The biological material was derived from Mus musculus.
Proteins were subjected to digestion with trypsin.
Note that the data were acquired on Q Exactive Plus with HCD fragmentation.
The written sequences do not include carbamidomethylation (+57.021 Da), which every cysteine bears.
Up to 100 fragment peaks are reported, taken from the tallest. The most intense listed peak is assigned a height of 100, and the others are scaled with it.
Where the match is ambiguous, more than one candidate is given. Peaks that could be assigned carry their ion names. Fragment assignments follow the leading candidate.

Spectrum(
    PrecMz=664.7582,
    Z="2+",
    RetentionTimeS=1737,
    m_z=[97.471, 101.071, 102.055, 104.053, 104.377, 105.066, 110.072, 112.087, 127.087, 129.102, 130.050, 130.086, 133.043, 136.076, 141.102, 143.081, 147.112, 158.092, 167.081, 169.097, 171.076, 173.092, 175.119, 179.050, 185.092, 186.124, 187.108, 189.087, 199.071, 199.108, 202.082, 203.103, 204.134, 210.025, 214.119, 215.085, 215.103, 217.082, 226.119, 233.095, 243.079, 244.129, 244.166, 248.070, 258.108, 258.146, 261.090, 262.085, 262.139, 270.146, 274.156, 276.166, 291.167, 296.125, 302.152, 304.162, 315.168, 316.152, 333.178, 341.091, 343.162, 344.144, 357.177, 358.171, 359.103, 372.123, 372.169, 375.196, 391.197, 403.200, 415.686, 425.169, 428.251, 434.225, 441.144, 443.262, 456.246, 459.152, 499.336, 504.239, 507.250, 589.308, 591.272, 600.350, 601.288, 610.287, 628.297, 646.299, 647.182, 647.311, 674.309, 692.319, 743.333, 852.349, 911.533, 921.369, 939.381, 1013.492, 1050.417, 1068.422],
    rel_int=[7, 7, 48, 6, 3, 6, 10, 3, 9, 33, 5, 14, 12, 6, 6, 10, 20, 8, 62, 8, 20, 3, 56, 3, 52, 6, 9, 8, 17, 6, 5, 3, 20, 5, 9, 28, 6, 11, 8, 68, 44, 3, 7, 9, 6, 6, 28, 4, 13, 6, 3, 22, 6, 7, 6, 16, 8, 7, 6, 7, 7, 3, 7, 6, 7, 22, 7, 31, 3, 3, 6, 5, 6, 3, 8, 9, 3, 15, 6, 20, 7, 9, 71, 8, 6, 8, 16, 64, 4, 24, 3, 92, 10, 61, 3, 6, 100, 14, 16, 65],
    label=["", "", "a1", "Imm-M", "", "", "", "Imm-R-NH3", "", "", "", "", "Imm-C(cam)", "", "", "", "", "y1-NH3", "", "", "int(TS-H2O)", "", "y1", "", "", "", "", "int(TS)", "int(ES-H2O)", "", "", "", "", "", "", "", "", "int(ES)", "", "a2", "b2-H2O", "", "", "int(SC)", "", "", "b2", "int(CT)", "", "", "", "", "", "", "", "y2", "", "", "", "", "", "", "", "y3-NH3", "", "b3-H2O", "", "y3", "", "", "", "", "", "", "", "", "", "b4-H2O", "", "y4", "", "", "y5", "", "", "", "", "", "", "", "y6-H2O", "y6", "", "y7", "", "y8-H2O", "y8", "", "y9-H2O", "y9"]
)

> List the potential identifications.
EMESCTSEAER
Confidence: secure, 99%

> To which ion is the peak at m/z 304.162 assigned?
m/z 304.162: y2, the last 2 residues (ER), charge 1+.

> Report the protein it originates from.
Proline dehydrogenase 1, mitochondrial (Prodh, Q9WU79), residues 158 to 168.

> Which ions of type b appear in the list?
b2.